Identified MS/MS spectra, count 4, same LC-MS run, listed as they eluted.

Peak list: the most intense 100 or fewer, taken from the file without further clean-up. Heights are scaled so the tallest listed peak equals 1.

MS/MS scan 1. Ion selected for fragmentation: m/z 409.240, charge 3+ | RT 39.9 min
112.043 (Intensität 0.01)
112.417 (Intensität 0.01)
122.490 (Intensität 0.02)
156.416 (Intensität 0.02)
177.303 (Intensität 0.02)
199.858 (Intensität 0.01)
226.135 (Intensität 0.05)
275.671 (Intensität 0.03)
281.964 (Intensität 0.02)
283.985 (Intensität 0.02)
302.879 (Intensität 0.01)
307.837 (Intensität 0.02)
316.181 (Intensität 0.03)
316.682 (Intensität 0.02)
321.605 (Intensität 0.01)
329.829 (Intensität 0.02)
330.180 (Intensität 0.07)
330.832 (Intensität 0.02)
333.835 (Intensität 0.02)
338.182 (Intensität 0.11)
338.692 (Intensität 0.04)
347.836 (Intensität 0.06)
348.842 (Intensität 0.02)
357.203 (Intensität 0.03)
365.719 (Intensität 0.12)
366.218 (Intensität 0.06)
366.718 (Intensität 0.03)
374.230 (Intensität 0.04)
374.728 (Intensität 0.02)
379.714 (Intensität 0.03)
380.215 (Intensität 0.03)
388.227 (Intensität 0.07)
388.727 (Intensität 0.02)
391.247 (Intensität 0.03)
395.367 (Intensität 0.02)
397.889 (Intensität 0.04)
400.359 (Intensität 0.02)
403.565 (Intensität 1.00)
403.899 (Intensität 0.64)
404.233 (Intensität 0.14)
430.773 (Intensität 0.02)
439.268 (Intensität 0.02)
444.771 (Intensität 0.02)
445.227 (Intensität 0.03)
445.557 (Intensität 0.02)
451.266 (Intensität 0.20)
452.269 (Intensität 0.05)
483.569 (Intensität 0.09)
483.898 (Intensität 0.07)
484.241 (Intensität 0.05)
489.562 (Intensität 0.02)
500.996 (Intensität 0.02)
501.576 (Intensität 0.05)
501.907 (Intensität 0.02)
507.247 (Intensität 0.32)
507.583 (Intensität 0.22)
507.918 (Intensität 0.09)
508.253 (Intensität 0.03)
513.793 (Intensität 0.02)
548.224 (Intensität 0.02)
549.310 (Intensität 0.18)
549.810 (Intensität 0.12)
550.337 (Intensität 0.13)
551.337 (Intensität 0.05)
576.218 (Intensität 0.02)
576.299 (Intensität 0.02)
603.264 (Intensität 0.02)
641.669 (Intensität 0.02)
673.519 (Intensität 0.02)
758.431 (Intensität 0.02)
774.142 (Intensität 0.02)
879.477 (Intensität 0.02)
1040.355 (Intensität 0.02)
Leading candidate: KAKQGYVIYR [99%]
Bond coverage: 6 of 9 | Protein's organism: Homo sapiens
Peak annotations: 226.135 -> y3²⁺ | 275.671 -> y4²⁺ | 330.180 -> b6-NH3²⁺ | 338.182 -> y2 | 338.692 -> b6²⁺ | 357.203 -> y5²⁺ | 379.714 -> b7-NH3²⁺ | 380.215 -> b7-NH3²⁺+i | 388.227 -> b7²⁺ | 388.727 -> b7²⁺+i | 403.565 -> precursor-NH3³⁺ | 403.899 -> precursor-NH3³⁺+i | 404.233 -> precursor-NH3³⁺+2i | 439.268 -> b4-NH3 | 444.771 -> b8²⁺ | 451.266 -> y3 | 452.269 -> y3+i | 513.793 -> y8²⁺ | 549.310 -> y9²⁺ | 549.810 -> y9²⁺+i | 550.337 -> y4 | 551.337 -> y4+i

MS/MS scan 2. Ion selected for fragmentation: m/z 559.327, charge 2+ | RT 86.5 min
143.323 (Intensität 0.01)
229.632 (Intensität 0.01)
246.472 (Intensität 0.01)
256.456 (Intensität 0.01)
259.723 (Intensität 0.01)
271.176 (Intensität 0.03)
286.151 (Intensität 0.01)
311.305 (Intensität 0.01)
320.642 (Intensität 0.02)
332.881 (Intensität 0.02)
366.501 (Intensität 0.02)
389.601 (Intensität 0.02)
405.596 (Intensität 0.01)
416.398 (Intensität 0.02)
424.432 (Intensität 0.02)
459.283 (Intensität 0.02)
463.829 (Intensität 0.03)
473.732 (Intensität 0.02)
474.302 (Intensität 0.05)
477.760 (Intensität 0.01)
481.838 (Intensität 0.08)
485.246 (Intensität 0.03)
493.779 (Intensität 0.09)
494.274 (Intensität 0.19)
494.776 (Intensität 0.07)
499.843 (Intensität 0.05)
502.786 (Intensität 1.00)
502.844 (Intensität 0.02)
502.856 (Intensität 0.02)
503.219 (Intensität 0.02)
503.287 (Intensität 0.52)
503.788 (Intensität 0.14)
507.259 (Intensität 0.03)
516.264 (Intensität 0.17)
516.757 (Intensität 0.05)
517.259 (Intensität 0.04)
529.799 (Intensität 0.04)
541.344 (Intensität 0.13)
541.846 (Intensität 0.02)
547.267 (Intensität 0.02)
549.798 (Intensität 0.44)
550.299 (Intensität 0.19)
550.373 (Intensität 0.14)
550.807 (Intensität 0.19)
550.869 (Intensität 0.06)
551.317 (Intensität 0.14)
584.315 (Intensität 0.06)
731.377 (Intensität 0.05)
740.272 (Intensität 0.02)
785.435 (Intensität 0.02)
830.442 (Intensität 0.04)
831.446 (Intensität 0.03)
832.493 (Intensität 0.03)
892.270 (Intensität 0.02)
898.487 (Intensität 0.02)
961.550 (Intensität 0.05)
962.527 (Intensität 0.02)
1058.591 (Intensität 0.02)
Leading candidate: REAQVFVRL [90%]
Bond coverage: 7 of 8 | Protein's organism: Homo sapiens
Peak annotations: 271.176 -> y2-NH3 | 286.151 -> b2 | 485.246 -> b4 | 493.779 -> b8²⁺ | 584.315 -> b5 | 731.377 -> b6 | 830.442 -> b7 | 831.446 -> b7+i | 832.493 -> y7 | 961.550 -> y8

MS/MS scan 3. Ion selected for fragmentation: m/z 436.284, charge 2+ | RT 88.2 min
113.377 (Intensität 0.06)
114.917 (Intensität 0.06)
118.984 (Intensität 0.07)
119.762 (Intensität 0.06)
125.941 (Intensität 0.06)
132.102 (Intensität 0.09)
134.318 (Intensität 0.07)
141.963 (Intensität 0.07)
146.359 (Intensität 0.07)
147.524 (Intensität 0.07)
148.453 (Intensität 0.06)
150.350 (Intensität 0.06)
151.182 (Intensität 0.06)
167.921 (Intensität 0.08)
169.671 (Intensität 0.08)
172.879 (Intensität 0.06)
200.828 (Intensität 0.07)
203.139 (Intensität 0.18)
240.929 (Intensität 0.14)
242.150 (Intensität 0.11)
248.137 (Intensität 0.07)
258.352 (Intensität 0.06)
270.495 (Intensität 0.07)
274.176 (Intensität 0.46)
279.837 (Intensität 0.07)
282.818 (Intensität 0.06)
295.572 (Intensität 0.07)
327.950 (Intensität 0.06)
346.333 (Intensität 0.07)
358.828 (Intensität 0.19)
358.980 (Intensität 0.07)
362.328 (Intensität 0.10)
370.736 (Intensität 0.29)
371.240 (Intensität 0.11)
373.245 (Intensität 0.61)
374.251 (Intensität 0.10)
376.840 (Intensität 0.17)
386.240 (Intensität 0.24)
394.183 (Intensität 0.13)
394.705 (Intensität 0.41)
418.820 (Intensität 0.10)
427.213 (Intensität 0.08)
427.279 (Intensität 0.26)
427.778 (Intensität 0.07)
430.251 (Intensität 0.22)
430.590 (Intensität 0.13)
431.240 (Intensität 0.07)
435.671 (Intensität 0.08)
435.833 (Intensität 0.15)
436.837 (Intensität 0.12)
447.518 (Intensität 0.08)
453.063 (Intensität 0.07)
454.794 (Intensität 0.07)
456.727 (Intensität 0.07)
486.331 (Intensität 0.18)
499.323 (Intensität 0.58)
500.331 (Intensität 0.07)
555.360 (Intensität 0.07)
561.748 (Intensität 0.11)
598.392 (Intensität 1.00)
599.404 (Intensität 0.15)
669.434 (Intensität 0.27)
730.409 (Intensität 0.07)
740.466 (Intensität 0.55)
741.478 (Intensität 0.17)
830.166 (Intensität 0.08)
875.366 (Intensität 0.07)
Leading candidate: GKTVIVAAL [99%]
Bond coverage: 5 of 8 | Protein's organism: Homo sapiens
Peak annotations: 132.102 -> y1 | 203.139 -> y2 | 242.150 -> int(VAA) | 274.176 -> y3 | 370.736 -> b8²⁺ | 371.240 -> b8²⁺+i | 373.245 -> y4 | 374.251 -> y4+i | 386.240 -> b4 | 427.279 -> precursor-H2O²⁺ | 427.778 -> precursor-H2O²⁺+i | 486.331 -> y5 | 499.323 -> b5 | 500.331 -> b5+i | 598.392 -> b6 | 669.434 -> b7 | 740.466 -> b8

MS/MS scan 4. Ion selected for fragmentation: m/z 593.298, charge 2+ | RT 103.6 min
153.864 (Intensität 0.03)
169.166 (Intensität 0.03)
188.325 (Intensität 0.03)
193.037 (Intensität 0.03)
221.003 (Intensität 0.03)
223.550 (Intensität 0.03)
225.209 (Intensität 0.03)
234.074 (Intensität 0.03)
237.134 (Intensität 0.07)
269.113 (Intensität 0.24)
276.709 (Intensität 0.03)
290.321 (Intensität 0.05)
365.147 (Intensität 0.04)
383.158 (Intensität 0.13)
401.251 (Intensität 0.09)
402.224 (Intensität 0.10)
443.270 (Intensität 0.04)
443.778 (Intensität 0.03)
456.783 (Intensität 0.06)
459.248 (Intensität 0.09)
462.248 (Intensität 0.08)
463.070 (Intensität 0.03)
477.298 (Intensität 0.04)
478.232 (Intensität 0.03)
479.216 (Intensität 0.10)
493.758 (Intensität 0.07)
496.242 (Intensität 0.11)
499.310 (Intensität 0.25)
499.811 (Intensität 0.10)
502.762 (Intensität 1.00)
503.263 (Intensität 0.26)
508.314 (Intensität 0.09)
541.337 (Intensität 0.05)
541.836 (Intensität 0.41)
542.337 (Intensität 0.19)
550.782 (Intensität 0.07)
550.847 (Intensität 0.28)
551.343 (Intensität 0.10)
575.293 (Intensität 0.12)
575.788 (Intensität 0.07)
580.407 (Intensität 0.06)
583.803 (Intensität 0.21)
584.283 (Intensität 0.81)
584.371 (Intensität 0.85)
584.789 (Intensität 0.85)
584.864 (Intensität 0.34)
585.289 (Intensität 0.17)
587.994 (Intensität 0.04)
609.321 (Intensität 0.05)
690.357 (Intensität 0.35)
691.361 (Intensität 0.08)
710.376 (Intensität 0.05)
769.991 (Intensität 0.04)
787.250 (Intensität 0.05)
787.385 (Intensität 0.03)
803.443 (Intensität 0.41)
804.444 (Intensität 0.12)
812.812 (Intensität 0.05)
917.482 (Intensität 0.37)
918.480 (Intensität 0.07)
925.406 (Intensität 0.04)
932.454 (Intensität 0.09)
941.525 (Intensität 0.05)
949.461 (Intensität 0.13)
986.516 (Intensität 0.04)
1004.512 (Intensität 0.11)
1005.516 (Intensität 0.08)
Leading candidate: HVPGADILNSY [99%]
Bond coverage: 7 of 10 | Protein's organism: Homo sapiens
Peak annotations: 237.134 -> b2 | 269.113 -> y2 | 365.147 -> y3-H2O | 383.158 -> y3 | 402.224 -> b8²⁺ | 459.248 -> b9²⁺ | 462.248 -> b5 | 478.232 -> y4-H2O | 479.216 -> y4-NH3 | 493.758 -> b10-H2O²⁺ | 496.242 -> y4 | 502.762 -> b10²⁺ | 503.263 -> b10²⁺+i | 584.283 -> precursor-H2O²⁺ | 584.789 -> precursor-NH3²⁺ | 585.289 -> precursor-NH3²⁺+i | 609.321 -> y5 | 690.357 -> b7 | 691.361 -> b7+i | 803.443 -> b8 | 804.444 -> b8+i | 917.482 -> b9 | 918.480 -> b9+i | 949.461 -> y9 | 986.516 -> b10-H2O | 1004.512 -> b10 | 1005.516 -> b10+i

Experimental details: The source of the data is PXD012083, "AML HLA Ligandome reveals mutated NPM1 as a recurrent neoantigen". Sampled organism(s): Homo sapiens. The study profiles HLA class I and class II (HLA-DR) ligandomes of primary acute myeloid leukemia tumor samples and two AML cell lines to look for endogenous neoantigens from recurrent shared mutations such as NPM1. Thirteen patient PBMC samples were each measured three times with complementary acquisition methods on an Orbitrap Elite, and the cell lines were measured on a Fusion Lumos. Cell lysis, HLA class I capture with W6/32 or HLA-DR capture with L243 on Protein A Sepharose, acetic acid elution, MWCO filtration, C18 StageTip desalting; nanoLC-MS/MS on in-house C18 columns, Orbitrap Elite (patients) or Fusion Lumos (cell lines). Conditions of this sample: material: peripheral blood mononuclear cells; clinical group: acute myeloid leukemia; extract: HLA-bound peptides (immunoprecipitation). A protease was not used on the sample before the peptides were measured. Frag. method: CID.